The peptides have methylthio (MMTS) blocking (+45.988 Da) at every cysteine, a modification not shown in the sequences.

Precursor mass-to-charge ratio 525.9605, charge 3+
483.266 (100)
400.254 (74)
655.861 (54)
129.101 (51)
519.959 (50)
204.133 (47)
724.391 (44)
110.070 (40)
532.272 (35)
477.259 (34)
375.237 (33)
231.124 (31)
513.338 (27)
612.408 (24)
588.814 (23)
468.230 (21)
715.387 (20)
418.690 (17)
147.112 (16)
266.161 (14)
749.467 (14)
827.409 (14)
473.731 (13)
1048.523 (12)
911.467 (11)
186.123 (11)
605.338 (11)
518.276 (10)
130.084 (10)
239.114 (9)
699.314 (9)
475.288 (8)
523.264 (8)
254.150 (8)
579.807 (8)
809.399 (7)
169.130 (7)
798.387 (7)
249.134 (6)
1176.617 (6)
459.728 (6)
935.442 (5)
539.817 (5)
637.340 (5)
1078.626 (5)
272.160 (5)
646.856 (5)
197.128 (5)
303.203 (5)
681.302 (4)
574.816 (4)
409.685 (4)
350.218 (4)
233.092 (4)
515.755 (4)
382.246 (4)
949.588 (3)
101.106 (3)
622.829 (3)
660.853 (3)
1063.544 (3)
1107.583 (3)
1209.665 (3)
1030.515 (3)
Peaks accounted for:
y1 +K: 147.11
y2 +G: 204.13
y3 +V: 303.20
y4 +P: 400.25
y5 +I: 513.34
y6 +V: 612.41
y7 +H: 749.47
y7++: 375.24
y9 +SL: 949.59
y10 +E: 1078.63
y10++: 539.82
y11 +M: 1209.67
y11++: 605.34
y12++ +T: 655.86
y13++ +H: 724.39
y13+++: 483.27
b2 +KH: 266.16
b7: 827.41
b9 +HV: 1063.54
b9++: 532.27
b10 +I: 1176.62
b10++: 588.81
b11++ +P: 637.34
b13++ +VG: 715.39
y1-H2O: 129.10
y1-NH3: 130.08
y2-H2O: 186.12
y4-H2O: 382.25
y12-H2O++: 646.86
b2-NH3: 249.13
b7-H2O: 809.40
b8-H2O++: 473.73
b9-H2O++: 523.26
b10-H2O++: 579.81
a1: 101.11
p-H2O+++: 519.96
internal-PV: 197.13
internal-HT: 239.11
internal-PVG: 254.15
internal-LHV: 350.22
immonium H: 110.07
Best candidate: KHTMESLHVIPVGK, probability 99%
Modified residues: none; Matched intensity: 79%; Measured neutral mass: 1574.860 Da

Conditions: Taxonomy: Heligmosomoides polygyrus bakeri. Sample details: material: excretory-secretory products; time: L4 stage (6 days post infection). The digest was prepared with trypsin. Measurements were performed with LTQ Orbitrap Elite as the instrument.